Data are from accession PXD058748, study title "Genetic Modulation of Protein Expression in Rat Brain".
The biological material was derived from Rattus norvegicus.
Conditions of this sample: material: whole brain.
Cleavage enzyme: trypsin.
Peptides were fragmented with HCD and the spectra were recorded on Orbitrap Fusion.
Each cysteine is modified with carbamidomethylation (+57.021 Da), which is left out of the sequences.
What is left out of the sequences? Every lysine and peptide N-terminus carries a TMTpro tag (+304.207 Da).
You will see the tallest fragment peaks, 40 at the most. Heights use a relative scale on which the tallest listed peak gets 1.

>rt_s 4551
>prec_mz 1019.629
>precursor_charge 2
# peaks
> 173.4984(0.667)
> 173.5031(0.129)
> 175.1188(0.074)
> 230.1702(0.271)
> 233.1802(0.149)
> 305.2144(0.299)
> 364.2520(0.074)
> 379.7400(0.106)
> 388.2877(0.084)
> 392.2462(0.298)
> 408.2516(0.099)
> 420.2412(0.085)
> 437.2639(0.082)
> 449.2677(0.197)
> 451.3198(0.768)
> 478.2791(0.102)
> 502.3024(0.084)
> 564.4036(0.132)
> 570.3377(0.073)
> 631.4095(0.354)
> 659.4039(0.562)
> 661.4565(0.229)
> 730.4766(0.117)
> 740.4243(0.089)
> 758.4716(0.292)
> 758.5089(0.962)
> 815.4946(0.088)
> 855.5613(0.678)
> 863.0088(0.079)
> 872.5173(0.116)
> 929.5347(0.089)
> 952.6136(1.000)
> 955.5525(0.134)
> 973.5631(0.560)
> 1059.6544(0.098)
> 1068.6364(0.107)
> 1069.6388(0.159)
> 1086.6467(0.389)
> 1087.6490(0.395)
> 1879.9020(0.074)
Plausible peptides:
#1 SGPIVGGTLPPPPIK: 99%
Mods: only the fixed ones | Chemical formula: C83[13C]14H162N18[15N]4O24 | Calculated monoisotopic mass: 2037.2483 Da | Explained intensity: 76% | Backbone bonds with an ion: 13 of 14 | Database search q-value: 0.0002 | From protein: YTH domain-containing family protein (Ythdf1, F7F2Q6) | Residues: 279-293 | Protein's organism: Rattus norvegicus | Neutral mass: 2037.243 Da
Interpreted peaks:
- intact tag, 305.2144
- a1, 364.2520
- b1, 392.2462
- b2, 449.2677
- y1, 451.3198
- int(PPPPI), 502.3024
- y2, 564.4036
- a4, 631.4095
- b4, 659.4039
- y3, 661.4565
- a5, 730.4766
- b5, 758.4716
- y4, 758.5089
- b6, 815.4946
- y5, 855.5613
- b7, 872.5173
- y6, 952.6136
- b8-H2O, 955.5525
- b8, 973.5631
- b9-H2O, 1068.6364
- b9, 1086.6467
- b9+i, 1087.6490